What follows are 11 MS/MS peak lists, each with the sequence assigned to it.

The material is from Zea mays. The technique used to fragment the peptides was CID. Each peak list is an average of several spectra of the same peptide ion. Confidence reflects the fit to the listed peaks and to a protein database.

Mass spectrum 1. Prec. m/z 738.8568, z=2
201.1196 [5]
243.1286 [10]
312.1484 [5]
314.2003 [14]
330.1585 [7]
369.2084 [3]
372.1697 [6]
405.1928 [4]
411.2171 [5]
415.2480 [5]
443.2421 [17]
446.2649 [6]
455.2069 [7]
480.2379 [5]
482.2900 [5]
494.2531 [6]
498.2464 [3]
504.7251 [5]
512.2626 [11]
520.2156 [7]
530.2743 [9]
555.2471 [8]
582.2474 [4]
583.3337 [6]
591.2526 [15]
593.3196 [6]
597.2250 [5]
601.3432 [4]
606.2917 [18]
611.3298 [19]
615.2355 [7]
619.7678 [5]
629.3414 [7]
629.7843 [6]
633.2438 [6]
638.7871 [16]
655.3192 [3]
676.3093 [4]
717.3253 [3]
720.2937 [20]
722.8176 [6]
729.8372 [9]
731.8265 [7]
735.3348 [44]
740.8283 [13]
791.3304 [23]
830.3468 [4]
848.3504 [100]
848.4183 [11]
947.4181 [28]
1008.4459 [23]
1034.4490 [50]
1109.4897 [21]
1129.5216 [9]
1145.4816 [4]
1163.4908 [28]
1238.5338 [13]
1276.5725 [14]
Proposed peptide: SILESVGAEADEEK, probability 0.99
Peak labels:
ion	m/z
y3	405.1928
y4	520.2156
y5	591.2526
y6	720.2937
y7	791.3304
y8	848.3504
y9	947.4181
y10	1034.4490
y11	1163.4908
y11++	582.2474
y12	1276.5725
y12++	638.7871
b2	201.1196
b3	314.2003
b4	443.2421
b5	530.2743
b6	629.3414
y8-H2O	830.3468
y11-H2O	1145.4816
y12-H2O++	629.7843
b5-H2O	512.2626
b6-H2O	611.3298
a4	415.2480
a6	601.3432
prec-H2O++	729.8372
internal LE	243.1286
internal LES-H2O	312.1484
internal LES	330.1585

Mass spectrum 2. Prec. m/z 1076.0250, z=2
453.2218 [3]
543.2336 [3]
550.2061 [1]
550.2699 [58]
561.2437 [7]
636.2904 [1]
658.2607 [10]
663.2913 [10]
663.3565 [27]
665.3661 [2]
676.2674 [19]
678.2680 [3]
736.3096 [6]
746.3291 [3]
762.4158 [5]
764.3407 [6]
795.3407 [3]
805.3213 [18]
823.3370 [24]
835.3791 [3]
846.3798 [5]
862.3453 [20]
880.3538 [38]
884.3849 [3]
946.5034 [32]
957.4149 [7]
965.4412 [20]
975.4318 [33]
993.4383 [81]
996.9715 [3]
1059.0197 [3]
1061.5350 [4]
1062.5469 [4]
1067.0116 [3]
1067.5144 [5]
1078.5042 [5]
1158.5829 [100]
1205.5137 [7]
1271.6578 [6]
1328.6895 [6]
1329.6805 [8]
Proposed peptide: SAATTEDFGIPDPSVLPMFR, probability 0.99
Peak labels:
ion	m/z
y3	453.2218
y4	550.2699
y5	663.3565
y6	762.4158
y8	946.5034
y9	1061.5350
y10	1158.5829
y11	1271.6578
y12	1328.6895
y18++	996.9715
b6	561.2437
b7	676.2674
b8	823.3370
b9	880.3538
b10	993.4383
b12	1205.5137
b6-H2O	543.2336
b7-H2O	658.2607
b8-H2O	805.3213
b9-H2O	862.3453
b10-H2O	975.4318
a8	795.3407
a10	965.4412
prec-H2O++	1067.0116
y9 M+1	1062.5469
prec-H2O++ M+1	1067.5144
y12 M+1	1329.6805

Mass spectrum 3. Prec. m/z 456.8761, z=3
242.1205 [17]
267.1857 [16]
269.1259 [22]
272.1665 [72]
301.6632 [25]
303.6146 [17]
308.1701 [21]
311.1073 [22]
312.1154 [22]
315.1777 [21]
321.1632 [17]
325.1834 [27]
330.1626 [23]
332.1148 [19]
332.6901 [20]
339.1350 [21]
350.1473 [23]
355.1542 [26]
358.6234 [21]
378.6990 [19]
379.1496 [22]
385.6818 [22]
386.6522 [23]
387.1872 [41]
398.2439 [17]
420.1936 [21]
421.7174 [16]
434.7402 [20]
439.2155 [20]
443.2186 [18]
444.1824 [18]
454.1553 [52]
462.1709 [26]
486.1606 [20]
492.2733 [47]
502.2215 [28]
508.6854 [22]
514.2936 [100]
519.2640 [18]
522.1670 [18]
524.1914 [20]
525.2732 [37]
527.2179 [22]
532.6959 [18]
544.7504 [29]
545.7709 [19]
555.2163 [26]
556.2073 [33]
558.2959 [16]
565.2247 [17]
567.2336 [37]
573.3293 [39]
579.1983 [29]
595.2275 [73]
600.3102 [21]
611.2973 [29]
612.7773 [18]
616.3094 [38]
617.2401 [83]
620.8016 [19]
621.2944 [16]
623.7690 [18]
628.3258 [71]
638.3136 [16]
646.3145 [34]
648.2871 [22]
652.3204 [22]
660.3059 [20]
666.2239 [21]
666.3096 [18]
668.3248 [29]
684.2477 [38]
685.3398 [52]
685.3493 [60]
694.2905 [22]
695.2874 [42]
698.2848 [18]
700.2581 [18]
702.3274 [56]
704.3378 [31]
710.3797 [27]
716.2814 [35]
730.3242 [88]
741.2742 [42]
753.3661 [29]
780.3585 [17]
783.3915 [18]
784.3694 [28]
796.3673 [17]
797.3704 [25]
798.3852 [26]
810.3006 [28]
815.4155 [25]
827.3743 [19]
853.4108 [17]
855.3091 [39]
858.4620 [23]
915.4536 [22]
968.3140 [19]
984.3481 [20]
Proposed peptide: SGGHDTEGNELPR, probability 0.99
Peak labels:
ion	m/z
y2	272.1665
y4	514.2936
y5	628.3258
y6	685.3493
y8	915.4536
y11++	612.7773
b4	339.1350
b5	454.1553
b6	555.2163
b7	684.2477
b8	741.2742
b9	855.3091
b10	984.3481
y5-NH3	611.2973
y6-NH3	668.3248
y7-H2O	796.3673
y7-NH3	797.3704
b7-H2O	666.2239
a6	527.2179

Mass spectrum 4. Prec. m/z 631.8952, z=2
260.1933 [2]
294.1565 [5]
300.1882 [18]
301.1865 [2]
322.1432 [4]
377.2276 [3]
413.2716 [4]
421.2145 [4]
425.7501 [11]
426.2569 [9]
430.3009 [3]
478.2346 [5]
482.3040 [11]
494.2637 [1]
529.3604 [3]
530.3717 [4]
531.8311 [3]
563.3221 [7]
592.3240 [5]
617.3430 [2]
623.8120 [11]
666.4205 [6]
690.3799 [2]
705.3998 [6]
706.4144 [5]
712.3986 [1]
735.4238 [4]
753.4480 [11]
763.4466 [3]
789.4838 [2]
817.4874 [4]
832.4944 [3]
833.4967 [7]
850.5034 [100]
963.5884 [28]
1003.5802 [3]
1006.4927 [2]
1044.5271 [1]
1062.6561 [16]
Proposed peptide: SIVLPSHVGILK, probability 0.99
Peak labels:
ion	m/z
y2	260.1933
y4	430.3009
y5	529.3604
y6	666.4205
y7	753.4480
y7++	377.2276
y8	850.5034
y8++	425.7501
y9	963.5884
y9++	482.3040
y10	1062.6561
y10++	531.8311
b3	300.1882
b4	413.2716
b10	1003.5802
y8-H2O	832.4944
internal HVG	294.1565
internal PSH	322.1432
internal PSHV	421.2145
internal PSHVG	478.2346
b3 M+1	301.1865
y8++ M+1	426.2569

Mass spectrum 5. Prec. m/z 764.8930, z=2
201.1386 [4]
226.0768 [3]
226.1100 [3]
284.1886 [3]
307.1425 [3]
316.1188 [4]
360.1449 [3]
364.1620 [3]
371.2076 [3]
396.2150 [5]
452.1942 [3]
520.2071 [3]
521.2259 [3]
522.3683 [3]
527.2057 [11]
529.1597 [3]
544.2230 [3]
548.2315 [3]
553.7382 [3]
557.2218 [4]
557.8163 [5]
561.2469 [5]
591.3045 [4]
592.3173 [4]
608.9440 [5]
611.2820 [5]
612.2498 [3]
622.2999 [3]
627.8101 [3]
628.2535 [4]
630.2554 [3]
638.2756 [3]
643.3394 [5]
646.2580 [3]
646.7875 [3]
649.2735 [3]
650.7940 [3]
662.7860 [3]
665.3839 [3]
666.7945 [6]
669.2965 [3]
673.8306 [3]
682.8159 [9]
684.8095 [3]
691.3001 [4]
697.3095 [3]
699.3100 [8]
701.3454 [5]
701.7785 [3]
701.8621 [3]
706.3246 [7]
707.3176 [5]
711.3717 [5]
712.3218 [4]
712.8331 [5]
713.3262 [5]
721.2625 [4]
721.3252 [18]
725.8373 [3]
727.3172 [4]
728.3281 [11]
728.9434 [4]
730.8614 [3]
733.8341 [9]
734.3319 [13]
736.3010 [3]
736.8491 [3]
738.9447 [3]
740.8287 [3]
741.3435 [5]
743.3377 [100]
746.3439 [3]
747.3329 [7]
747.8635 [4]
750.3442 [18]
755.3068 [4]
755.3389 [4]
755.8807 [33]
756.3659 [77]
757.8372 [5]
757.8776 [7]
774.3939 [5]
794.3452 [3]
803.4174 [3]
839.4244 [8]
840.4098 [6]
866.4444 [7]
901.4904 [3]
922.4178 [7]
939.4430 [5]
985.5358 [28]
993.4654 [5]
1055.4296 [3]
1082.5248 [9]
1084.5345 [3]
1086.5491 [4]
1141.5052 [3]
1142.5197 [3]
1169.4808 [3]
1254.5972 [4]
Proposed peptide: QDGDKPGLQAMLQK, probability 0.90
Peak labels:
ion	m/z
y9	985.5358
y12++	643.3394
b5	544.2230
b9	939.4430
b11	1141.5052
b12	1254.5972
b12++	627.8101
y6-NH3	701.3454
b2-H2O	226.0768
b5-NH3	527.2057
b8-NH3	794.3452
b9-NH3	922.4178
b10-NH3	993.4654
b13-H2O++	682.8159
prec-H2O++	755.8807
prec-NH3++	756.3659
internal PGLQ	396.2150
b11 M+1	1142.5197

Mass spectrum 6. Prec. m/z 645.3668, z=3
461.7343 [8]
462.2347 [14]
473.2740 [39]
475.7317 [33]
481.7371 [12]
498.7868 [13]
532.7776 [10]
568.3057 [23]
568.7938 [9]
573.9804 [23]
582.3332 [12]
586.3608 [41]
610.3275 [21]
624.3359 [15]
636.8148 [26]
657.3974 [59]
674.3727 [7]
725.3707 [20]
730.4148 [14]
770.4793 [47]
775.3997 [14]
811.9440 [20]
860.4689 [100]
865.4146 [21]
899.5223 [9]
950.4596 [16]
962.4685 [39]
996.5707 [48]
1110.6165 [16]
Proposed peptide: TIPYLVHNPEIALVQAR, probability 0.99
Peak labels:
ion	m/z
y4	473.2740
y5	586.3608
y6	657.3974
y7	770.4793
y8	899.5223
y9	996.5707
y9++	498.7868
y10	1110.6165
y11++	624.3359
y13++	730.4148
y14++	811.9440
y15++	860.4689
y15+++	573.9804
internal PYLVH	610.3275

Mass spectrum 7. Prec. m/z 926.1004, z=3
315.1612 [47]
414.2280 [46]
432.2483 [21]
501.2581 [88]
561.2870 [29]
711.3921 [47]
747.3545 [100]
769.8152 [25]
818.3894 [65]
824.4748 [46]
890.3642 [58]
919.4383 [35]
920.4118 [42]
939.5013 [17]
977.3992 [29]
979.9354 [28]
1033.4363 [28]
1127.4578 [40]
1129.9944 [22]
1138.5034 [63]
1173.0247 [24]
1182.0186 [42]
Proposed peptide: SVQVSPILDGNQTDSDSNTAGEEVASR, probability 0.90
Peak labels:
ion	m/z
y4	432.2483
y5	561.2870
y7	747.3545
y8	818.3894
y9	919.4383
y15++	769.8152
y20++	1033.4363
y22++	1138.5034
y23++	1182.0186
b3	315.1612
b4	414.2280
b5	501.2581
b7	711.3921
b8	824.4748
b9	939.5013
y22-NH3++	1129.9944
y23-H2O++	1173.0247
prec-NH3+++	920.4118

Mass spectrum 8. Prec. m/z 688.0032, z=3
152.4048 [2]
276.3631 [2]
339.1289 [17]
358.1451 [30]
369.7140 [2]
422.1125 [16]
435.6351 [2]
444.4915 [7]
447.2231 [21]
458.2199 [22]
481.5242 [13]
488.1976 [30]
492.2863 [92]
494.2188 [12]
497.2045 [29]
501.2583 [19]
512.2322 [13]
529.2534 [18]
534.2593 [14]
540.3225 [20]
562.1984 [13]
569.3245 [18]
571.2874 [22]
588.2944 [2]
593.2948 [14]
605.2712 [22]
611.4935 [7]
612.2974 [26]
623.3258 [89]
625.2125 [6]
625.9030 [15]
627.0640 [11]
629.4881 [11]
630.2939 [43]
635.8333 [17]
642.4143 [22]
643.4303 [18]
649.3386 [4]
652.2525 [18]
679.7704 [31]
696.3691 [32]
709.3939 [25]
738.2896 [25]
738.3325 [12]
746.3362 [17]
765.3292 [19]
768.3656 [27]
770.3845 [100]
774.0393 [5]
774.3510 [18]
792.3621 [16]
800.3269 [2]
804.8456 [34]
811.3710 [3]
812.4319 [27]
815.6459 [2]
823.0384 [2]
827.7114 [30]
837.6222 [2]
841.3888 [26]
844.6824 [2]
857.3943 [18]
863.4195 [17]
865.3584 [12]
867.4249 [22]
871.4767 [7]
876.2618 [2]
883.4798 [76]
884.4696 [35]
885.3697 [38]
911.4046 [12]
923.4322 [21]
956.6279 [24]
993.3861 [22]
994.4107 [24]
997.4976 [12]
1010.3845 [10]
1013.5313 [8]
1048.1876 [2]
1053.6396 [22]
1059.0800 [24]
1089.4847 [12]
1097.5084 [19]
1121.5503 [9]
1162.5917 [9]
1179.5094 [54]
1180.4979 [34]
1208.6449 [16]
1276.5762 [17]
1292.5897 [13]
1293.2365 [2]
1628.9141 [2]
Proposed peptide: SVQDVTGSEFELFMGFLR, probability 0.90
Peak labels:
ion	m/z
y4	492.2863
y5	623.3258
y6	770.3845
y7	883.4798
b5	529.2534
b6	630.2939
b8	774.3510
b11	1179.5094
b12	1292.5897
y9-H2O++	571.2874
b5-NH3	512.2322
b6-H2O	612.2974
b9-H2O	885.3697
a5	501.2583
y7 M+1	884.4696
b11 M+1	1180.4979

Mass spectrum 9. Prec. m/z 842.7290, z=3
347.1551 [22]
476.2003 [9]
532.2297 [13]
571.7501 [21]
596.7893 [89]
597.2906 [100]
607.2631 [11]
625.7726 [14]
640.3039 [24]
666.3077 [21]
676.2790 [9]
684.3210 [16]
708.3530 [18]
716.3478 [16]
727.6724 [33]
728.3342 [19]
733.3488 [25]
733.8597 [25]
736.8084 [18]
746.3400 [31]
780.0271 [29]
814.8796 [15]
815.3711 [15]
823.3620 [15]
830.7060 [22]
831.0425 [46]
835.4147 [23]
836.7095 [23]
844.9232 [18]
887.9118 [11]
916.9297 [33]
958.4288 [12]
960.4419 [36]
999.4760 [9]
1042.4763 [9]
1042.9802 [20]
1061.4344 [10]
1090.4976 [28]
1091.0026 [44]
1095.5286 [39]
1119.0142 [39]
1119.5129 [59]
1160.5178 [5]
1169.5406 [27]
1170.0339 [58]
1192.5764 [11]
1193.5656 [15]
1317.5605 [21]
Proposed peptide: STTGPYSFGYVSSPPYGATFFHR, probability 0.99
Peak labels:
ion	m/z
y7	835.4147
y9	1095.5286
y10	1192.5764
y10++	596.7893
y11++	640.3039
y13++	733.3488
y14++	814.8796
y16++	916.9297
y17++	960.4419
y19++	1090.4976
y20++	1119.0142
y20+++	746.3400
y21++	1169.5406
y21+++	780.0271
b4	347.1551
b6	607.2631
b10	1061.4344
b11	1160.5178
b7-H2O	676.2790
b8-H2O	823.3620
prec-H2O+++	836.7095
y10++ M+1	597.2906
y13++ M+1	733.8597
y14++ M+1	815.3711
y19++ M+1	1091.0026
y20++ M+1	1119.5129
y21++ M+1	1170.0339
y10 M+1	1193.5656

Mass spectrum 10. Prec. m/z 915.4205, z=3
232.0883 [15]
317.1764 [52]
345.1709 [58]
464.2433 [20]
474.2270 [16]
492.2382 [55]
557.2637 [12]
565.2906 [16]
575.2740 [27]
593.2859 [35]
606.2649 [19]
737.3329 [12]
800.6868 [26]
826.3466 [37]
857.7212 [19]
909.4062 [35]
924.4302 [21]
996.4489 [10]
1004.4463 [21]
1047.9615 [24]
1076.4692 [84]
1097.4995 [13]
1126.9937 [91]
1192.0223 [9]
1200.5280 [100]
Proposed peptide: SSGIFTGSC(cam)GTALDHGVTAVGYGTEN(deam)GK, probability 0.90
Peak labels:
ion	m/z
y6	606.2649
y8	826.3466
y10	996.4489
y11	1097.4995
y19++	924.4302
y20++	1004.4463
y21++	1047.9615
y22++	1076.4692
y23++	1126.9937
y24++	1200.5280
b3	232.0883
b4	345.1709
b5	492.2382
b6	593.2859
b8	737.3329
y24-NH3++	1192.0223
b5-H2O	474.2270
b6-H2O	575.2740
a4	317.1764
a5	464.2433
a6	565.2906
prec-H2O+++	909.4062

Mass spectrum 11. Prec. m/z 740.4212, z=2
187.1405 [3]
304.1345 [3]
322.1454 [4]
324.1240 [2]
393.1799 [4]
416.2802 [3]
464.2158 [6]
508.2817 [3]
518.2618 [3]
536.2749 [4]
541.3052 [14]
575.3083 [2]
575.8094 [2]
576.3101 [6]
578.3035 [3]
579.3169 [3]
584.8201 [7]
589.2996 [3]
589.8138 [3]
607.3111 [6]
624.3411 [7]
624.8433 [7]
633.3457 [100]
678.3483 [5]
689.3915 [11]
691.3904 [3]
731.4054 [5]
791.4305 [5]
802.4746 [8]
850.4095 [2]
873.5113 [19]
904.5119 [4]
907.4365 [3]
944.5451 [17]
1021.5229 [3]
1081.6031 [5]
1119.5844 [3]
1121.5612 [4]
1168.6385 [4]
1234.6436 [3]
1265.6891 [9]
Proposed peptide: TLPSHAAILC(cam)GLVK, probability 0.99
Peak labels:
ion	m/z
y4	416.2802
y5	576.3101
y6	689.3915
y7	802.4746
y8	873.5113
y9	944.5451
y10	1081.6031
y10++	541.3052
y11	1168.6385
y11++	584.8201
y12	1265.6891
y12++	633.3457
b5	536.2749
b6	607.3111
b7	678.3483
b8	791.4305
b9	904.5119
b11	1121.5612
b12	1234.6436
y11-H2O++	575.8094
y12-H2O++	624.3411
b5-H2O	518.2618
b6-H2O	589.2996
a2	187.1405
a5	508.2817
a6	579.3169
prec-H2O++	731.4054
internal PSH-H2O	304.1345
internal PSH	322.1454
internal PSHA	393.1799
internal PSHAA	464.2158
y12-H2O++ M+1	624.8433